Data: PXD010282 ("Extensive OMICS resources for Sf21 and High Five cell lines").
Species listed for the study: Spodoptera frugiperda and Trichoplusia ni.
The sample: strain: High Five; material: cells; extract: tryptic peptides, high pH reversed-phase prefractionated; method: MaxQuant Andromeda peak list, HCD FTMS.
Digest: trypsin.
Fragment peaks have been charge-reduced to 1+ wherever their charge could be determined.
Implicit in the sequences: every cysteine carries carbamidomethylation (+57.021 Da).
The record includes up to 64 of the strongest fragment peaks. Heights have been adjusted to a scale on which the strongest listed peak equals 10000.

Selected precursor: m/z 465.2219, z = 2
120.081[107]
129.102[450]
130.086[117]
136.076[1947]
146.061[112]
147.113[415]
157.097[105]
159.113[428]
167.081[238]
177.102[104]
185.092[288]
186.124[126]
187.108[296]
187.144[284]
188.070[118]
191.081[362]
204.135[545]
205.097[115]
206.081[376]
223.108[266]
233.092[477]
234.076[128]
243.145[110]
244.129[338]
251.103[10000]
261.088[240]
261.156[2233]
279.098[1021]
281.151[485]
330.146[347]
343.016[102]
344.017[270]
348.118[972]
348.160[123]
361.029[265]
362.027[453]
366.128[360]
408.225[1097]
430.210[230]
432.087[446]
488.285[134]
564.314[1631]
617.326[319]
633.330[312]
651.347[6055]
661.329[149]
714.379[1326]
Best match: DYSVGFGGK, probability 0.99
Chemical formula: C42H60N10O14 | Calculated mass: 928.4290 Da | Error: +0.2 ppm | Share of listed intensity explained: 79%
Peak identities: 147.113 [y1+] | 204.135 [y2+] | 261.156 [y3+] | 408.225 [y4+] | 564.314 [y6+] | 651.347 [y7+] | 279.098 [b2+] | 366.128 [b3+] | 129.102 [y1-H2O+] | 130.086 [y1-NH3+] | 186.124 [y2-H2O+] | 187.108 [y2-NH3+] | 243.145 [y3-H2O+] | 244.129 [y3-NH3+] | 633.330 [y7-H2O+] | 261.088 [b2-H2O+] | 348.118 [b3-H2O+] | 251.103 [a2+] | 157.097 [internal VG] | 177.102 [internal GF-CO] | 205.097 [internal GF] | 120.081 [imm(F)] | 136.076 [imm(Y)]